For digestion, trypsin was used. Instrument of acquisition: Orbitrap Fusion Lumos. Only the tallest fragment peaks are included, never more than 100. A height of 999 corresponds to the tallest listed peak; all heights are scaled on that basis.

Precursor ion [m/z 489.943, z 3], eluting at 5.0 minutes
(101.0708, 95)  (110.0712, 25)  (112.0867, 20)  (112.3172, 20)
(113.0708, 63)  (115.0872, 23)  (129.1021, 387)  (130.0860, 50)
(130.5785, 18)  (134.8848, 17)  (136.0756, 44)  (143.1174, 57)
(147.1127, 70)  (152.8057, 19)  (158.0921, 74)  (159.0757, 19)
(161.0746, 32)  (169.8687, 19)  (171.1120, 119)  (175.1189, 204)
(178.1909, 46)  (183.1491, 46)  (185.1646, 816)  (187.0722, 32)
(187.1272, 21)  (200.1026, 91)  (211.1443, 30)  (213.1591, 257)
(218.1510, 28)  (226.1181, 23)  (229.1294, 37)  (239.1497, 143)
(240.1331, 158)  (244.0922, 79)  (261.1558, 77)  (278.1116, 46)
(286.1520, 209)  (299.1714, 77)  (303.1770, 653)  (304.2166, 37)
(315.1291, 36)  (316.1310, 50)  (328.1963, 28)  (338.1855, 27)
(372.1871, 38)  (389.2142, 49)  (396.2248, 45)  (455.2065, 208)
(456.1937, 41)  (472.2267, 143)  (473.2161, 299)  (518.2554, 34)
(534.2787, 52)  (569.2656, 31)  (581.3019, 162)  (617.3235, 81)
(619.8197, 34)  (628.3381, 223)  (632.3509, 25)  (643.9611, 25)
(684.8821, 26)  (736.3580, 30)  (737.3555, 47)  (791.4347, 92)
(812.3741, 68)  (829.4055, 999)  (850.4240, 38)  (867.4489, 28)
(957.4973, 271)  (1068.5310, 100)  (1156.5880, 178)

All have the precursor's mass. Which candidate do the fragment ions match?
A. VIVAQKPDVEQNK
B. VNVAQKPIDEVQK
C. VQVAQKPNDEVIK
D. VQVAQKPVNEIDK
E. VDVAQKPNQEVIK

Which one? A, VIVAQKPDVEQNK. b and y ions matched: 11 for A, 2 for B, 2 for C, 2 for D and 2 for E.

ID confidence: near certain, 99%
Peak assignments:
  829.41 y7
  185.16 a2
  129.10 y1-H2O
  957.50 y8
  213.16 b2
  628.34 y11²⁺
  1156.59 y10
  171.11 internal VA
  1068.53 y9-NH3
  101.07 imm Q
  200.10 internal AQ
  617.32 y5
  299.17 internal VAQ
  261.16 y2
  147.11 y1
  812.37 y7-NH3
  143.12 internal VA-CO
  534.28 y9-H2O²⁺
  130.09 y1-NH3
  389.21 y3
  372.19 y3-NH3
  518.26 y4
  619.82 y11-NH3²⁺
  328.20 internal AQK
  684.88 y12²⁺